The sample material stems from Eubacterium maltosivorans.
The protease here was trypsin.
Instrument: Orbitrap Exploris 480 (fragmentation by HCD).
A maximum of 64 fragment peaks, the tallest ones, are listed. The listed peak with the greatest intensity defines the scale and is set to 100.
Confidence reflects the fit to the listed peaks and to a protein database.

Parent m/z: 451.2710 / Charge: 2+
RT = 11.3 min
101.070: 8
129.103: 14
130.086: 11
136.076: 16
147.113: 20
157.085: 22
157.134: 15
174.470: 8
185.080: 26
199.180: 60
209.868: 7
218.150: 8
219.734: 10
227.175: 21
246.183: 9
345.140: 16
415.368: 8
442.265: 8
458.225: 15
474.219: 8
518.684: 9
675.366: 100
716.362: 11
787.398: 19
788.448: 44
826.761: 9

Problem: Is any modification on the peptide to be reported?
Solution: The answer is no.

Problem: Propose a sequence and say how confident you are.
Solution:
#1 ILSEQIAK (confidence 95%)

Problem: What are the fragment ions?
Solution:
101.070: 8 imm Q
129.103: 14 y(1)-H2O
130.086: 11 y(1)-NH3
136.076: 16 ?
147.113: 20 y(1)
157.085: 22 ?
157.134: 15 ?
174.470: 8 ?
185.080: 26 ?
199.180: 60 a(2)
209.868: 7 ?
218.150: 8 y(2)
219.734: 10 ?
227.175: 21 b(2)
246.183: 9 ?
345.140: 16 int. SEQ
415.368: 8 ?
442.265: 8 prec-H2O^2
458.225: 15 int. LSEQ
474.219: 8 ?
518.684: 9 ?
675.366: 100 y(6)
716.362: 11 ?
787.398: 19 ?
788.448: 44 y(7)
826.761: 9 ?

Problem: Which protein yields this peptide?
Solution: DegV family protein (CPZ25_000415, A0A4P9C3F9), residues 211 to 218.

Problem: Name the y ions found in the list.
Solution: y1, y2, y6 and y7.

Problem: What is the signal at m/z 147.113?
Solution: m/z 147.113 is y(1): the last residue (K), charge 1+.